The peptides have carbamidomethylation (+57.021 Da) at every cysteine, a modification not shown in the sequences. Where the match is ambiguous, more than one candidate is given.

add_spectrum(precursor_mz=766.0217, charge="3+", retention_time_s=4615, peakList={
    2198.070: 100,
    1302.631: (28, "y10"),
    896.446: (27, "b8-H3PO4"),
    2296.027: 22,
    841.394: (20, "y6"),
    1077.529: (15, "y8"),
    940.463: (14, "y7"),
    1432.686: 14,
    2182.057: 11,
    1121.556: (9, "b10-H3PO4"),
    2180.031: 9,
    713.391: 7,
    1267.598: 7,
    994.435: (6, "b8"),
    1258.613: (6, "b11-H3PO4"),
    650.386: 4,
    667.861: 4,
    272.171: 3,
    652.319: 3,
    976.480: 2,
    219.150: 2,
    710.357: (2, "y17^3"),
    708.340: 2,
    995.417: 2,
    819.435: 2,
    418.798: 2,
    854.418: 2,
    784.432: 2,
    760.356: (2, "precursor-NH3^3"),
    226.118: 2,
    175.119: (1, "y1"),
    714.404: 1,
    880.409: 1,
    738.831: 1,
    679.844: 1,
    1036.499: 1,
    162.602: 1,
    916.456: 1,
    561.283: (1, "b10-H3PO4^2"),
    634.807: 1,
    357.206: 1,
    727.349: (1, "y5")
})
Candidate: S[+79.9663]LEELRADPQHVNFNYQR
Reliability: 0.90
PTMs: phosphorylation on S1
Formula: C96H147N30O34P
Calculated monoisotopic mass: 2295.0434 Da
Bonds covered: 7 of 17
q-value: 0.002
Precursor neutral mass: 2295.043 Da

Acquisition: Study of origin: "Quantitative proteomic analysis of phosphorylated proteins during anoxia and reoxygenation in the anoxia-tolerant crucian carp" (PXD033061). Source organism: Carassius carassius. Sample details: material: brain; extract: phosphopeptides (TiO2 enrichment). The enzyme used for digestion was trypsin. Mass spectrometer: Q Exactive.